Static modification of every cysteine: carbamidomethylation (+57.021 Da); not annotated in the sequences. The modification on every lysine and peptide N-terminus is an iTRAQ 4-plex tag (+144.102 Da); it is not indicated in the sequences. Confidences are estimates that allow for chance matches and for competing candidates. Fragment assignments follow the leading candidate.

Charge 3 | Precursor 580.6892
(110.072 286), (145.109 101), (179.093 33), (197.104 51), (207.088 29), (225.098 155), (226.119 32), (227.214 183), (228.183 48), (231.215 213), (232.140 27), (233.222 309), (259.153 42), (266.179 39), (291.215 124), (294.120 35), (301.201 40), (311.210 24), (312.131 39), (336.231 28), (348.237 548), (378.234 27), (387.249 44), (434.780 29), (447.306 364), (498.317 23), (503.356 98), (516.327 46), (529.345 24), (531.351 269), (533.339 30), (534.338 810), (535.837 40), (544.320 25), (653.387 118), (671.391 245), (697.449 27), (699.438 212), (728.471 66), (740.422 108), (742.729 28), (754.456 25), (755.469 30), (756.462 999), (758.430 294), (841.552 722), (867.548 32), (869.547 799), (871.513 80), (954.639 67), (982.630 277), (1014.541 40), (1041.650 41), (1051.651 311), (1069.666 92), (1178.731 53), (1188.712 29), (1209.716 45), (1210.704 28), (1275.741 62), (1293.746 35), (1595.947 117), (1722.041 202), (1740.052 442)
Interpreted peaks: 110.072 is immonium H, 145.109 is whole tag, 197.104 is internal SH-CO, 207.088 is internal SH-H2O, 225.098 is internal SH, 226.119 is internal PAG, 259.153 is b1, 266.179 is b2²⁺, 291.215 is y1, 294.120 is internal SHS-H2O, 312.131 is internal SHS, 348.237 is y2, 447.306 is y3, 498.317 is internal KPAG, 503.356 is a2, 516.327 is y4-H2O, 531.351 is b2, 534.338 is y4, 653.387 is y5-H2O, 671.391 is y5, 699.438 is b4, 728.471 is a5, 740.422 is y6-H2O, 756.462 is b5, 758.430 is y6, 841.552 is a6, 869.547 is b6, 871.513 is y7, 954.639 is a7, 982.630 is b7, 1051.651 is b8-H2O, 1069.666 is b8, 1188.712 is b9-H2O, 1209.716 is y11, 1275.741 is b10-H2O, 1293.746 is b10, 1740.052 is p
Potential peptides:
1) NKPAGIISHSVGK (prob. 99%)
Mods: only the fixed ones
Error: +2.2 ppm
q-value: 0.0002

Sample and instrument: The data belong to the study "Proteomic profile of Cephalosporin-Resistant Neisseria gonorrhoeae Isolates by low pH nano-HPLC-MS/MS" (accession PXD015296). Taxon: Neisseria gonorrhoeae. Experimental condition: material: cells; medium: GC agar; time: 20 h growth; extract: whole-cell lysate, tryptic peptides; itraq channels: reference strain ATCC 49226 (114) and three cephalosporin-resistant clinical isolates (115, 116, 117). Digestion was done with trypsin. The peptides were measured on Q Exactive.